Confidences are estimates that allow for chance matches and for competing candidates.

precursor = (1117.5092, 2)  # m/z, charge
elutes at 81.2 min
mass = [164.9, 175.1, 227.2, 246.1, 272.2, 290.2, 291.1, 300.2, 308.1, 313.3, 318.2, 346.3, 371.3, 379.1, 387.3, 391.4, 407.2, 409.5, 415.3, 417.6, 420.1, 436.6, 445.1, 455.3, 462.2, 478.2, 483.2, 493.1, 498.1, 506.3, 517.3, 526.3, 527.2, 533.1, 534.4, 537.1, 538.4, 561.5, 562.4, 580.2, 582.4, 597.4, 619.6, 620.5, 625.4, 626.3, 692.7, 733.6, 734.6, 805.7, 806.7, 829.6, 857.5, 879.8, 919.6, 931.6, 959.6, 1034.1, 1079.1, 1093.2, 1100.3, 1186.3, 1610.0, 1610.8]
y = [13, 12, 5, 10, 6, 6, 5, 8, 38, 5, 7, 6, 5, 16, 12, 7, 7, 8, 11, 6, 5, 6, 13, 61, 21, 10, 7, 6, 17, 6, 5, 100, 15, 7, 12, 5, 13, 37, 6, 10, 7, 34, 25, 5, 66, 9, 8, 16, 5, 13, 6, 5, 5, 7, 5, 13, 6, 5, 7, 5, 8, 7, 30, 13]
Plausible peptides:
1. M(ox)C(cam)FAVPC(cam)EEYVVNPIYAR	99%
Modified residues: oxidation on M1, carbamidomethylation on C2 and carbamidomethylation on C7
Calculated monoisotopic mass: 2233.0006 Da
Share of listed intensity explained: 56%
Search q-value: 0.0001
From protein: Citrate synthase (gltA, A0A1S1NWJ6)
Species: Methylorubrum extorquens
Measured neutral mass: 2233.004 Da
Stretches of unproven order: M1-C2, P6-Y10, P14-I15
What each peak is:
b4 526.3
b5 625.4
b3 455.3
b2 308.1
a5 597.4
y13 1610.0
y5 619.6
y6 733.6
b4 isotope 527.2
y13^2+ 805.7
y13 isotope 1610.8
y8 931.6
y1 175.1
y2 246.1
b5 isotope 626.3
y3 409.5
y3-H2O 391.4
b2-H2O 290.2
y6 isotope 734.6
y5 isotope 620.5

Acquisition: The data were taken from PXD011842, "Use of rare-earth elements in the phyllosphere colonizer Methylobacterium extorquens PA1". The origin of the sample is Methylorubrum extorquens PA1. The sample: strain: PA1; material: bacterial cells. The digestion used trypsin. Fragmentation was carried out by HCD, with Orbitrap Fusion as the instrument. MS2 resolution: low (0.5 m/z tolerance).